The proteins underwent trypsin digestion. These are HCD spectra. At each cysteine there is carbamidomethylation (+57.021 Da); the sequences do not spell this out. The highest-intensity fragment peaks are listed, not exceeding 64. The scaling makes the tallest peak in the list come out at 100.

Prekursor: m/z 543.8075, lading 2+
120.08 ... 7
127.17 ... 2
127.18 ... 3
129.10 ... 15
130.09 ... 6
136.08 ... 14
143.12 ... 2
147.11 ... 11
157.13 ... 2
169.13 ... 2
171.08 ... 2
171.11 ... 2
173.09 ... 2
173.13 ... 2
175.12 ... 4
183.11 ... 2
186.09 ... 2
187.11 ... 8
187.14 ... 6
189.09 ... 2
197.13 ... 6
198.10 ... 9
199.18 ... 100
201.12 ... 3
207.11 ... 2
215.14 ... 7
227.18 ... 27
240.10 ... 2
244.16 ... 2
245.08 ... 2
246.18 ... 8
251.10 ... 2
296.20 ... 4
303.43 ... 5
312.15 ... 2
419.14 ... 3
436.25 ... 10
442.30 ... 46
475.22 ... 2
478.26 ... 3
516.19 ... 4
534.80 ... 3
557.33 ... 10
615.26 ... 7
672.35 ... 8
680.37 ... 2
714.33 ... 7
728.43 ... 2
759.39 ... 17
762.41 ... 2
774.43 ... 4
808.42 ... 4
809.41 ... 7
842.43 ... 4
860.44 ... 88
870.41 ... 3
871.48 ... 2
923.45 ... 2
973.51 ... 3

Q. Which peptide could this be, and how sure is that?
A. {"LITSDDPVVK": 0.99}

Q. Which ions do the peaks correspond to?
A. 129.10 -> y1-H2O, 130.09 -> y1-NH3, 147.11 -> y1, 169.13 -> int PV-CO, 171.08 -> int TS-H2O, 187.14 -> int IT-CO, 189.09 -> int TS, 197.13 -> int PV, 199.18 -> a2, 215.14 -> int IT, 227.18 -> b2, 246.18 -> y2, 296.20 -> int PVV, 312.15 -> int DPV, 419.14 -> int TSDD, 442.30 -> y4, 478.26 -> y9-H2O++, 534.80 -> precursor-H2O++, 557.33 -> y5, 672.35 -> y6, 759.39 -> y7, 842.43 -> y8-H2O, 860.44 -> y8, 973.51 -> y9

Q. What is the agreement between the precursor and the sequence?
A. The error is +3.3 ppm, given a calculated m/z of 543.8057.

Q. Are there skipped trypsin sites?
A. No, none.

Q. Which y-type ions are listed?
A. y1, y2, y4, y5, y6, y7, y8 and y9.

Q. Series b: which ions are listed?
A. b2.